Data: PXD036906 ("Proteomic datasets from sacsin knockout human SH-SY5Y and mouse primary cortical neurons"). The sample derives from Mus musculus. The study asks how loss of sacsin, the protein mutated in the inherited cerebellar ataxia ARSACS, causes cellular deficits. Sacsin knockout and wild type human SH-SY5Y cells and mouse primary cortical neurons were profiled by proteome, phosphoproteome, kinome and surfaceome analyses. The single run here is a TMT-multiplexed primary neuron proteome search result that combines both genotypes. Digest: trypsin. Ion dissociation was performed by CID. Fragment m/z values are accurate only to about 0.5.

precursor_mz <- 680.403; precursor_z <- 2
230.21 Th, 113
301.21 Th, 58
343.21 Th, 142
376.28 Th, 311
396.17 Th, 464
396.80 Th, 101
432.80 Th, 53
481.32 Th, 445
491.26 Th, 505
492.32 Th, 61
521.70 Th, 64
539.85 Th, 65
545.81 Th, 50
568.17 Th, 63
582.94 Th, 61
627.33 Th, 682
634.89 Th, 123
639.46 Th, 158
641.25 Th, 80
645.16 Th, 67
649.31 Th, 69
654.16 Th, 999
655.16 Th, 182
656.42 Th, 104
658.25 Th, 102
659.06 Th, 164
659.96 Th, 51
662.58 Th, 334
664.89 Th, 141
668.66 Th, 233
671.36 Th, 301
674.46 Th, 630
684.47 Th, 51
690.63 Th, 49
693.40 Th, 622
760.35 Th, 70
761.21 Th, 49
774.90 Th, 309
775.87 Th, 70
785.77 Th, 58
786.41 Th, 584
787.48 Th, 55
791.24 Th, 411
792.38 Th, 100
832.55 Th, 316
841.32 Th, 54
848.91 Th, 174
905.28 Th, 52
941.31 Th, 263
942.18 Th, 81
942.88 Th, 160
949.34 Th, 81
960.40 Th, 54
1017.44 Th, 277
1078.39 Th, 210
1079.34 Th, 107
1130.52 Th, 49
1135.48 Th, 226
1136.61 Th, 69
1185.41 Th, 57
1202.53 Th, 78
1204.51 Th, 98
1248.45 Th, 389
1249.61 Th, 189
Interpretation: [TMT6plex]-LGGALATC[Carbamidomethyl]LVR, probable, 90%
Modified residues: a TMT 6/10/11-plex tag on the N-terminus and carbamidomethylation on C8
Molecular formula: C56[13C]4H107N16[15N]O16S
Theoretical neutral mass: 1358.7907 Da
Bonds covered: 4 of 10
Protein's organism: Mus musculus
Observed mass: 1358.791 Da
Fragment annotation: 832.55 y7, 960.40 y9, 1017.44 y10, 343.21 b1, 641.25 b5, 684.47 a6, 671.36 precursor-H2O^2+